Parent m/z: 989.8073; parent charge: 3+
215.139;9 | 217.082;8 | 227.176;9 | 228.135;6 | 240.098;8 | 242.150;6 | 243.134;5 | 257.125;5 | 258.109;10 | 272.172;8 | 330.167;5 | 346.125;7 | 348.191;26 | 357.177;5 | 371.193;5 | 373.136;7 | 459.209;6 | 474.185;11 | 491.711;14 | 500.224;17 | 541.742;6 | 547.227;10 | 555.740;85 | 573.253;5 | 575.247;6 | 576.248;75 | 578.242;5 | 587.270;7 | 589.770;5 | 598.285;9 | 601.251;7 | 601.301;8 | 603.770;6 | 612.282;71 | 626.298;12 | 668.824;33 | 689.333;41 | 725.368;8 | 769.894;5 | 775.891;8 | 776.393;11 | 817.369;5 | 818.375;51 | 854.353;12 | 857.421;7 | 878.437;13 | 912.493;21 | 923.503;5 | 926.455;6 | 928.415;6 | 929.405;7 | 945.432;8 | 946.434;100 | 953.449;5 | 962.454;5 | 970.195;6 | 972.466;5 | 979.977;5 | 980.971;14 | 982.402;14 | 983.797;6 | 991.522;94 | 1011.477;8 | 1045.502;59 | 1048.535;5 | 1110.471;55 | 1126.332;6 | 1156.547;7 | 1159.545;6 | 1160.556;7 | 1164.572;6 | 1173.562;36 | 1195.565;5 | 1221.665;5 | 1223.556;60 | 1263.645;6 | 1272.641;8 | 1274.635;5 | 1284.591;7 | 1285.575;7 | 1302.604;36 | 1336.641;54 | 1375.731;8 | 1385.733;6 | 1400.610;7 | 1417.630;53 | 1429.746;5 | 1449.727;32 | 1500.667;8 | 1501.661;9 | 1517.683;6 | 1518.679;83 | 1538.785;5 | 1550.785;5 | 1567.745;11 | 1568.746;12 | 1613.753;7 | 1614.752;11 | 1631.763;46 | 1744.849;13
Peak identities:
| m/z | ion |
|---|---|
| 348.191 | y2 |
| 576.248 | y3 |
| 689.333 | y4 |
| 818.375 | y5 |
| 946.434 | y6 |
| 1045.502 | y7 |
| 1173.562 | y8 |
| 1302.604 | y9 |
| 1417.630 | y10 |
| 1518.679 | y11 |
| 1631.763 | y12 |
| 1744.849 | y13 |
| 626.298 | b5 |
| 854.353 | b6 |
| 491.711 | b7^2 |
| 1110.471 | b8 |
| 555.740 | b8^2 |
| 1223.556 | b9 |
| 612.282 | b9^2 |
| 1336.641 | b10 |
| 668.824 | b10^2 |
| 1449.727 | b11 |
| 725.368 | b11^2 |
| 1550.785 | b12 |
| 775.891 | b12^2 |
| 929.405 | y6-17 |
| 1284.591 | y9-18 |
| 1285.575 | y9-17 |
| 1400.610 | y10-17 |
| 1500.667 | y11-18 |
| 1501.661 | y11-17 |
| 1613.753 | y12-18 |
| 547.227 | b8-17^2 |
| 603.770 | b9-17^2 |
| 1272.641 | b10-64 |
| 1385.733 | b11-64 |
| 953.449 | b15-17^2 |
| 1195.565 | a9 |
| 983.797 | prec-18^3 |
| 215.139 | int LT |
| 217.082 | int TD |
| 227.176 | int LL |
| 228.135 | int QV |
| 240.098 | int EQ-18 |
| 242.150 | int QL |
| 243.134 | int EL |
| 257.125 | int QQ |
| 258.109 | int EQ |
| 330.167 | int LTD |
| 346.125 | int TDE |
| 357.177 | int EQV |
| 371.193 | int QEL |
| 373.136 | int DEQ |
| 459.209 | int LTDE |
| 474.185 | int TDEQ |
| 776.393 | b12^2 iso1 |
| 1614.752 | y12-18 iso1 |
Best hit: M[Oxidation]VHELC[Nethylmaleimide]QQLLLTDEQVQELC[Nethylmaleimide]YR[Label:13C(6)15N(4)]
Posterior probability: 0.95
Modified residues: oxidation on M1, N-ethylmaleimide on C6, N-ethylmaleimide on C20 and a heavy SILAC label on R22 | Chemical formula: C121[13C]6H201N29[15N]4O42S3 | Monoisotopic mass: 2966.3852 Da | Intensity explained: 76% | Bond coverage: 16 of 21 | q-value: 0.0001 | Protein match: Phosphotransferase (Hex-A, Q9W330) | Location: 94-115 | Organism: Drosophila melanogaster

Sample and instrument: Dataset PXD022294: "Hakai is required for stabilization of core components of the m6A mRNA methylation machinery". Sample origin: Drosophila melanogaster. Sample conditions: strain: S2R+; material: cells; silac mix: Hakai knockdown (heavy) vs lacZ control knockdown (light), forward. Enzyme used for proteolysis: trypsin. Acquisition details: instrument Q Exactive Plus, fragmentation HCD.